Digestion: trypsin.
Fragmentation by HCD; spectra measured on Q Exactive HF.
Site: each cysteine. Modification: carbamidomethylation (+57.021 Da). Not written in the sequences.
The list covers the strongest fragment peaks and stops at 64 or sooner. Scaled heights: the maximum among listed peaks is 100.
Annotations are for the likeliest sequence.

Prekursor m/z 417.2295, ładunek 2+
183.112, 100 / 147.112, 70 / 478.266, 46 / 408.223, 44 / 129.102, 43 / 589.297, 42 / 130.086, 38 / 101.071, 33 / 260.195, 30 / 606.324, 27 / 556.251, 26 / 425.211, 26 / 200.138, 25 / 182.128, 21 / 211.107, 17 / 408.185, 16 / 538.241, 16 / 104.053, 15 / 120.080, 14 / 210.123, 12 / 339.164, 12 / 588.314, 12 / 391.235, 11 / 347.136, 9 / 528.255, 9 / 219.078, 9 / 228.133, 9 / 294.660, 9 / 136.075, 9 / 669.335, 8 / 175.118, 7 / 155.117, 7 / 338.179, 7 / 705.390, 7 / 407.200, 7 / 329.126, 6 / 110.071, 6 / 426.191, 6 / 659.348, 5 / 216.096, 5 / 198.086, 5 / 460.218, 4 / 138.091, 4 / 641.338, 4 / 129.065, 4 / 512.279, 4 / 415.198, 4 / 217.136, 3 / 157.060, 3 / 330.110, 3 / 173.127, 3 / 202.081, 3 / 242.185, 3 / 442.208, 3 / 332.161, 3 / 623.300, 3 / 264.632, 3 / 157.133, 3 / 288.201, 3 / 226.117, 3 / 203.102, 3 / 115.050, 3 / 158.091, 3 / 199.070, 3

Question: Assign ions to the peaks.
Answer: y2 (260.195) | y3 (391.235) | y4 (478.266) | y6 (606.324) | y7 (705.390) | b2 (228.133) | y2-H2O (242.185) | y6-H2O (588.314) | y6-NH3 (589.297) | y6-H2O 2+ (294.660) | b2-H2O (210.123) | b2-NH3 (211.107) | b4-H2O (338.179) | b4-NH3 (339.164) | b5-H2O (425.211) | b5-NH3 (426.191) | b6-H2O (556.251) | a1 (101.071) | a2 (200.138) | precursor-H2O 2+ (408.223) | int AG (129.065) | int AGS-H2O (198.086) | int AGS (216.096) | int SM (219.078) | int AGSM (347.136) | imm. M (104.053)

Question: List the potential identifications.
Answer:
1) QVAGSMKL (confidence 99%)

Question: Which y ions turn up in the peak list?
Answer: y2, y3, y4, y6 and y7.

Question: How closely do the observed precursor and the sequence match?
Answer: Calculated m/z 417.2311 implies an error of -3.9 ppm.

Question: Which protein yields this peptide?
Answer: ATP synthase subunit alpha (LOC116299282, A0A6P8ICY6, Actinia tenebrosa), residues 430 to 437.

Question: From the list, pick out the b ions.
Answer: b2.